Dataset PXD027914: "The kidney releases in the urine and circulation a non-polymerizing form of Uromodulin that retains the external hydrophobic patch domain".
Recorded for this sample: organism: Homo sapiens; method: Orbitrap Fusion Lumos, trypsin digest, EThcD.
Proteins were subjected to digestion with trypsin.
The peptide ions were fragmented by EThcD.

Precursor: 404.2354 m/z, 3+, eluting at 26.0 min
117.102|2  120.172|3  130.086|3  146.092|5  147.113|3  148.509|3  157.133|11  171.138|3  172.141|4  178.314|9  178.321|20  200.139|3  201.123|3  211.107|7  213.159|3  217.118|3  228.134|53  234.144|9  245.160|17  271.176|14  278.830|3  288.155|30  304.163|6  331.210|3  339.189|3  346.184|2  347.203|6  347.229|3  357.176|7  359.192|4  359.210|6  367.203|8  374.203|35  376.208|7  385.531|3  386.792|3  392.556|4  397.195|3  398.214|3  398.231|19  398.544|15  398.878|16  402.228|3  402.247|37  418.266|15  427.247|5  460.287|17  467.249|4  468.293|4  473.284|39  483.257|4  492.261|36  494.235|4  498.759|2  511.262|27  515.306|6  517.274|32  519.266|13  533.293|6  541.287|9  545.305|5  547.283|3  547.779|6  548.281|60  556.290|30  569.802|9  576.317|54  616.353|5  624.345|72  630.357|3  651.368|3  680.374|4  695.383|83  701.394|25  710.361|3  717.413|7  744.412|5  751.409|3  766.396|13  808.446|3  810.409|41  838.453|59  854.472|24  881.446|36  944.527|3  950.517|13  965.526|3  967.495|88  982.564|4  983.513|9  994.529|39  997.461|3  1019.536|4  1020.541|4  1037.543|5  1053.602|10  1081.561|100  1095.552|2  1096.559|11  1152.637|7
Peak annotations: 347.203 is y_3, 460.287 is y_4, 515.306 is z_5, 616.353 is z_6, 744.412 is z_7, 944.527 is z_9, 680.374 is b_6, 751.409 is b_7, 376.208 is b_7^2+, 468.293 is c_4, 982.564 is c_9, 1053.602 is c_10, 367.203 is b_7-18^2+, 398.231 is p-18^3+
Assignment: LHVTQTAITAR (likely, 75%); VKEHIADALSK (unlikely, 10%)